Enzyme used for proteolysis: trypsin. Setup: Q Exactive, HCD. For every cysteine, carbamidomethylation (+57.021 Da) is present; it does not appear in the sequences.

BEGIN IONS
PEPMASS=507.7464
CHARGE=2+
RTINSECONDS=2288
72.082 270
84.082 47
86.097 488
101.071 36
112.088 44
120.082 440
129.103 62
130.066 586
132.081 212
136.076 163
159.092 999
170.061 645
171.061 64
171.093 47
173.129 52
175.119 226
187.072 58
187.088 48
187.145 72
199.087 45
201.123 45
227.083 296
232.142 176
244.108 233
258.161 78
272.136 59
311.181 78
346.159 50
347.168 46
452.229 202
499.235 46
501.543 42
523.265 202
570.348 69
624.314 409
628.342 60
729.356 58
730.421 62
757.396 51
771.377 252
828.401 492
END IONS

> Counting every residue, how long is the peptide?
The peptide is 8 residues long.

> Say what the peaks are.
imm R-NH3 112.088
imm F 120.082
imm Y 136.076
imm W 159.092
y1 175.119
b2 244.108
y2-NH3 272.136
y3 452.229
prec-NH3(2+) 499.235
y4 523.265
y5 624.314
y6 771.377
y7 828.401

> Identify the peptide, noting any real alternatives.
WGFTAYNR
How sure: 0.99

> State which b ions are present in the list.
b2.

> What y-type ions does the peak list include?
y1, y3, y4, y5, y6 and y7.

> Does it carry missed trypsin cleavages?
Zero missed sites.